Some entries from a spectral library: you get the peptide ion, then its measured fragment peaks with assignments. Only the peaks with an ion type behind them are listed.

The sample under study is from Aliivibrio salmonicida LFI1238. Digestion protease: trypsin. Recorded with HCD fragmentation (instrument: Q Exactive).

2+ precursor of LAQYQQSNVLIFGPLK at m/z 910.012
129.10	18	y1-H2O
130.09	11	y1-NH3
136.08	37	imm Y
147.11	21	y1
155.08	10	internal-GP
157.13	33	a2
185.13	40	b2
200.10	34	internal-AQ
264.13	19	internal-QY-CO
268.17	10	internal-GPL
292.13	40	internal-QY
301.15	10	internal-SNV
313.19	81	b3
357.25	36	y3
414.27	87	y4
420.19	16	internal-QYQ
476.25	17	b4
561.34	100	y5
674.42	40	y6
787.51	41	y7
808.94	14	y14-H2O(2+)
886.57	13	y8
1000.62	19	y9
1087.65	54	y10
1198.69	19	y11-NH3
1215.71	35	y11
1326.74	18	y12-NH3
1343.77	21	y12
1506.83	22	y13
Reliability: confident